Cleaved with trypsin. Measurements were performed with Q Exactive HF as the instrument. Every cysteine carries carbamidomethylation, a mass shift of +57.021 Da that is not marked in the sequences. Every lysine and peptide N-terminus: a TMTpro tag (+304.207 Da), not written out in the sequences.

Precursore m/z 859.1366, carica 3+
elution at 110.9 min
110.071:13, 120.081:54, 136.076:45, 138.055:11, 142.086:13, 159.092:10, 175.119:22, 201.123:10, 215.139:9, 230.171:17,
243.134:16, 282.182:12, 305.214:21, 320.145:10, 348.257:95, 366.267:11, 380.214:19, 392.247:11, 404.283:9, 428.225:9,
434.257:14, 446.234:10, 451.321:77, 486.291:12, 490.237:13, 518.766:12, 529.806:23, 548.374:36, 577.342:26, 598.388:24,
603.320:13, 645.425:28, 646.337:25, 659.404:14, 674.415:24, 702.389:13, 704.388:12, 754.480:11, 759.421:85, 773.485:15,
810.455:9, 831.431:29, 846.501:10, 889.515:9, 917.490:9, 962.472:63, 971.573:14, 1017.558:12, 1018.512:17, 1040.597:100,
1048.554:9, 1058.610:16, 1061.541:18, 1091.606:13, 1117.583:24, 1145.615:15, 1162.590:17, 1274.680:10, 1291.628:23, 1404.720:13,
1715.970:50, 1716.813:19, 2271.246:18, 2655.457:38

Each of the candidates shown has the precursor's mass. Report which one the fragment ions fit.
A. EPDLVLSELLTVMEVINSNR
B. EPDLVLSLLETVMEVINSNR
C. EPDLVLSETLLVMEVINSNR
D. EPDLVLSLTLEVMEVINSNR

B = EPDLVLSLLETVMEVINSNR. Count of matched b and y ions: 13 for A, 15 for B, 12 for C and 13 for D.

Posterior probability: 0.99
Annotation:
- y(1), 175.12
- y(4), 490.24
- y(5), 603.32
- y(6), 702.39
- y(7), 831.43
- y(8), 962.47
- y(9), 1061.54
- y(10), 1162.59
- y(11), 1291.63
- y(12), 1404.72
- b(1), 434.26
- b(3), 646.34
- b(4), 759.42
- b(6), 971.57
- b(7), 1058.61
- b(7)-18, 1040.60
- whole tag, 305.21